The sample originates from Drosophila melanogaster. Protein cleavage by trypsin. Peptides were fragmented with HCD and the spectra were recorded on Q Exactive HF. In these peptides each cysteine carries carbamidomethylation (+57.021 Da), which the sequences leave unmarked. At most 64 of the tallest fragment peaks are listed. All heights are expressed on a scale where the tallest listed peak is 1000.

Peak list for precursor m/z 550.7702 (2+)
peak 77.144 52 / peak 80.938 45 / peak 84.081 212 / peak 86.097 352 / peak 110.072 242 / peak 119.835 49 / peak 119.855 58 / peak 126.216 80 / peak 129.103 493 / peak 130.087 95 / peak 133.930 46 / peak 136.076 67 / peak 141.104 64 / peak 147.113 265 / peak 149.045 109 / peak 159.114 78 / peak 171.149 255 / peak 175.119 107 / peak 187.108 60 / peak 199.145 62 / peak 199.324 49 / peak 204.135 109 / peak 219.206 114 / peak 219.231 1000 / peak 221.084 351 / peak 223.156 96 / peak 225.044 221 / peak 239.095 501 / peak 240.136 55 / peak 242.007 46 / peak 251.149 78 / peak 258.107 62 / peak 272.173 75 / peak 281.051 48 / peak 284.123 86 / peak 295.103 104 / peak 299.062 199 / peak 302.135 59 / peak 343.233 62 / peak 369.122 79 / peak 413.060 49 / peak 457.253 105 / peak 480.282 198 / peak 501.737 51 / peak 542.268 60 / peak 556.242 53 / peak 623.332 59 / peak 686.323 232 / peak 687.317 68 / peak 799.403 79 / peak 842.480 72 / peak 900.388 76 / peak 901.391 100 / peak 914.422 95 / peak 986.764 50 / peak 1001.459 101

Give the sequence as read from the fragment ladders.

The precursor ion (m/z 550.7702, charge 2+) has a neutral mass of 1099.526 Da.

For the y series, read from the C-terminus and start from water plus a proton (19.018):
y1 175.119: +156.101 = R
y2 272.173: +97.054 = P
y4 457.253: +185.080 = perhaps A + N, or G + Q (order unknown)
y6 686.323: +229.070 = perhaps D + N (order unknown)
y7 799.403: +113.080 = L/I
y8 914.422: +115.019 = D
y9 1001.459: +87.037 = S
From the final y ion to the full peptide (MH+): 99.07 = V

b ladder, starting at 1.007 for a proton, read from the N-terminus:
b2 187.108: +186.101 = perhaps S + V (order unknown)
b3 302.135: +115.027 = D

These steps get as far as VSDL(229.070 Da)(185.080 Da)PR, leaving the gaps open. Mass does not tell L from I, so L stands for either.

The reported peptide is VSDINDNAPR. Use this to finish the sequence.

ND accounts for the 229.070 gap (calc. 229.070).
NA accounts for the 185.080 gap (calc. 185.080).
Its calculated mass is 1099.526 Da, and the precursor gives 1099.526.

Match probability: 0.99
Labelled peaks: 175.119 (y1), 272.173 (y2), 457.253 (y4), 686.323 (y6), 799.403 (y7), 914.422 (y8), 1001.459 (y9), 187.108 (b2), 302.135 (b3), 284.123 (b3-H2O), 159.114 (a2), 542.268 (p-NH3++), 86.097 (imm L/I)